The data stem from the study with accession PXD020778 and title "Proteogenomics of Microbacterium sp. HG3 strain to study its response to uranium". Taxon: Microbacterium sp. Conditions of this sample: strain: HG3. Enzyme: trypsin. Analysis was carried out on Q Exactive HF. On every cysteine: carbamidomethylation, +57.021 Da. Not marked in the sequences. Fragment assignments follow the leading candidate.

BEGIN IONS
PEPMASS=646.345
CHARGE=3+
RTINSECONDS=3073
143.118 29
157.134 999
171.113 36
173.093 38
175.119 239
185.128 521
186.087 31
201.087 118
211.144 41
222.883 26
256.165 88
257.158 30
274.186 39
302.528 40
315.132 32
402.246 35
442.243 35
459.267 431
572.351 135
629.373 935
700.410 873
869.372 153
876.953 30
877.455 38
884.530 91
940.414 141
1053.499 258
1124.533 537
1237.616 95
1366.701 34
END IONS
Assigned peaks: 175.119 is y_1+ +R, 274.186 is y_2+ +V, 402.246 is y_3+ +Q, 459.267 is y_4+ +G, 572.351 is y_5+ +L, 629.373 is y_6+ +G, 700.410 is y_7+ +A, 884.530 is y_9+ +AI, 876.953 is y_17++, 185.128 is b_2+ +AL, 256.165 is b_3+ +A, 1053.499 is b_10+, 1124.533 is b_11+ +A, 1237.616 is b_12+ +I, 257.158 is y_2-NH3+, 442.243 is y_4-NH3+, 157.134 is a_2+, 143.118 is internal-GL-CO, 171.113 is internal-GL, 173.093 is internal-AE-CO, 186.087 is internal-GQ, 201.087 is internal-AE, 315.132 is internal-AEN, 877.455 is y_17++ M+1
Hits:
1. ALAENPRDADAIAGLGQVR 0.75
2. ALAENPRDADALAGLGQVR 0.25